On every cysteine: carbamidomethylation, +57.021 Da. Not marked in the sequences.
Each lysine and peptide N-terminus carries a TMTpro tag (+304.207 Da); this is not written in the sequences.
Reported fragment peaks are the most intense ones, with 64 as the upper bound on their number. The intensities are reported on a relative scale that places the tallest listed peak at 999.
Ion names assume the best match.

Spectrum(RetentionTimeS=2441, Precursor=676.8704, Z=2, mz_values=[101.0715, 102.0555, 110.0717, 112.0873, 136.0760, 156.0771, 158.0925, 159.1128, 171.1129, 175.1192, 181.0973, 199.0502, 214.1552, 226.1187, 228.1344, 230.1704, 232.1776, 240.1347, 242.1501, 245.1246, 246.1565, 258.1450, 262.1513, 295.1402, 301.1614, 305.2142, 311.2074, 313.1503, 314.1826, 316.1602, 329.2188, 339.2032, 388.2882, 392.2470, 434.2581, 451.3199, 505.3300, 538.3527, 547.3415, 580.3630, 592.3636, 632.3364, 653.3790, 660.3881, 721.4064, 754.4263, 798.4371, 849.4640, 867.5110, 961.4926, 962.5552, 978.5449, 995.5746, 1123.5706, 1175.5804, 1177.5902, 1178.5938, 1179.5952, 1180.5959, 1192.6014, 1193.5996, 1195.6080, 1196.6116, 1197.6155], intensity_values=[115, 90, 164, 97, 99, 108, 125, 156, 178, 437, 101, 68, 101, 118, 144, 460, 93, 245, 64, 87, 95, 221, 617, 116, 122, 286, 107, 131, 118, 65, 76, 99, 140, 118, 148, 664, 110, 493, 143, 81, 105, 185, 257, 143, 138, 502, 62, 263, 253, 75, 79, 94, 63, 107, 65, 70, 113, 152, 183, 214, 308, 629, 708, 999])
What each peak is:
  101.0715 immonium Q
  102.0555 immonium E
  112.0873 immonium R-NH3
  158.0925 y1-NH3
  175.1192 y1
  245.1246 y2-NH3
  262.1513 y2
  305.2142 cleaved tag
  392.2470 b1
  505.3300 b2
  592.3636 b3
  632.3364 y5
  721.4064 b4
  849.4640 b5
  961.4926 y8
  962.5552 b6
Top candidate: SLSEQIESR
How sure: confident, 99%
Modified residues: only the fixed ones | Chemical formula: C50[13C]7H98N14[15N]2O21 | Calculated mass: 1351.7268 Da

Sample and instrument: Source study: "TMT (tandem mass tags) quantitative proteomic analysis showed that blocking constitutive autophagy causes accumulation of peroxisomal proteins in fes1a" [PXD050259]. Organism of origin: Arabidopsis thaliana. The protease used was trypsin. Acquisition details: instrument Q Exactive HF, fragmentation HCD.